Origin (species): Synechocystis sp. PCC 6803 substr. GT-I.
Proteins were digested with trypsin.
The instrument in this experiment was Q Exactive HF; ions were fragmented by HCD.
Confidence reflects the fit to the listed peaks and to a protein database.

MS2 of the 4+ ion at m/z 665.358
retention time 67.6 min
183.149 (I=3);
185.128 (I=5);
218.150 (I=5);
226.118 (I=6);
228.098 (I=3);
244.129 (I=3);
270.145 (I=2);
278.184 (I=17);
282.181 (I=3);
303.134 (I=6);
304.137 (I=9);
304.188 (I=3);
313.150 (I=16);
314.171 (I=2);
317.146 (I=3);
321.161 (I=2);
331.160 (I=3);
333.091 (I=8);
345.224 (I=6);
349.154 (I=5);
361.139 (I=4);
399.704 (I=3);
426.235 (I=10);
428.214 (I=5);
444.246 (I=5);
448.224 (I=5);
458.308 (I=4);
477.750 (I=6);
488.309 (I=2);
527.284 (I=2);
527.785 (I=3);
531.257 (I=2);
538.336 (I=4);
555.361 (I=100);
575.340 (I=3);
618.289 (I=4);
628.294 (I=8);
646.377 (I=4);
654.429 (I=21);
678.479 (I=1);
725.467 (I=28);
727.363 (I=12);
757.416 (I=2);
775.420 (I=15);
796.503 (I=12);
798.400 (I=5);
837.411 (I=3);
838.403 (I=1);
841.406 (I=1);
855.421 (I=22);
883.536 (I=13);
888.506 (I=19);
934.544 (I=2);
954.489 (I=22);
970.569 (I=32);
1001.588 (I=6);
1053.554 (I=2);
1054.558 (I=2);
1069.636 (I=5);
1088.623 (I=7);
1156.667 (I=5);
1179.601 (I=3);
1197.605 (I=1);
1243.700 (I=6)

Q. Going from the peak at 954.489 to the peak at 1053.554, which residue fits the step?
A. The gap equals 99.065 and corresponds to valine (V), which has a residue mass of 99.068.

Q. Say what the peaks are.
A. 555.36 y5, 970.57 y10, 725.47 y7, 855.42 b9, 954.49 b10, 654.43 y6, 278.18 y5²⁺, 883.54 y9, 727.36 b7, 796.50 y8, 628.29 b6, 1243.70 y13, 226.12 internal-VGS-H2O, 345.22 y3, 1069.64 y11, 798.40 b8, 1156.67 y12, 185.13 b2, 458.31 y4, 538.34 y5-NH3, 1179.60 b13-H2O, 837.41 b9-H2O, 317.15 internal-SSAA, 282.18 internal-PIA, 244.13 internal-VGS, 1054.56 b11 isotope, 314.17 b3, 1053.55 b11, 1197.61 b13

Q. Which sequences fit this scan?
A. LAEADQVAGVVGSFASSVSSAAVPIAVR (confidence 0.99)

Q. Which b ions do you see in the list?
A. b2, b3, b6, b7, b8, b9, b10, b11 and b13.

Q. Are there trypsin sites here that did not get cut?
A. Count: 0.

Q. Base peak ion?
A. Peak at m/z 555.361, assigned y5: the last 5 residues (PIAVR), charge 1+.

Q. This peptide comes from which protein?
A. Periplasmic binding protein of ABC transporter for natural amino acids (natB, Q55387), residues 127 to 154.